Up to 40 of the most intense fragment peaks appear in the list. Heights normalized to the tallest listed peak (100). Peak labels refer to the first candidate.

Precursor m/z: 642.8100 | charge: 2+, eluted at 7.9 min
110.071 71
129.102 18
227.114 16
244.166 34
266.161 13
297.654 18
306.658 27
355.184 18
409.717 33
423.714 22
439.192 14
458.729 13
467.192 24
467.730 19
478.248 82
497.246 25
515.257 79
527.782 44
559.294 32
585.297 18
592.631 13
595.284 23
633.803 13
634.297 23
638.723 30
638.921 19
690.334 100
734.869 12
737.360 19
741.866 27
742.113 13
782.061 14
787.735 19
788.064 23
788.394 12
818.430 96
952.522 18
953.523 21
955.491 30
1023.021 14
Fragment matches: [(559.294, "y5"), (690.334, "y6 +M"), (818.430, "y7 +K"), (409.717, "y7++"), (955.491, "y8 +H"), (478.248, "y8++"), (527.782, "y9++ +V"), (585.297, "y10++ +D"), (467.192, "b4"), (595.284, "b5 +K"), (439.192, "a4"), (633.803, "precursor-H2O++"), (634.297, "precursor-NH3++"), (266.161, "HK internal"), (110.071, "imm(H)")]
Ranked matches:
#1 DDVHKMAQANR (secure, 99%)
Theoretical neutral mass: 1283.6041 Da | Share of listed intensity explained: 53% | Bond coverage: 6 of 10 | Protein match: Small ribosomal subunit protein uS7 (rpsG, B2UMU3) | Species: Akkermansia muciniphila | Neutral mass: 1283.605 Da

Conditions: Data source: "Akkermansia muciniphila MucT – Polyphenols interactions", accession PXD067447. Organism: Akkermansia muciniphila ATCC BAA-835. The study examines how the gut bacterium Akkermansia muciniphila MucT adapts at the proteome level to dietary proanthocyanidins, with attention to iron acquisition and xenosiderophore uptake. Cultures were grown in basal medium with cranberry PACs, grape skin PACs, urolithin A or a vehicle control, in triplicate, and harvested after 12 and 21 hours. Enzymatic digestion was performed using trypsin. The mass spectrometer used was Orbitrap Exploris 480, with HCD as the fragmentation method.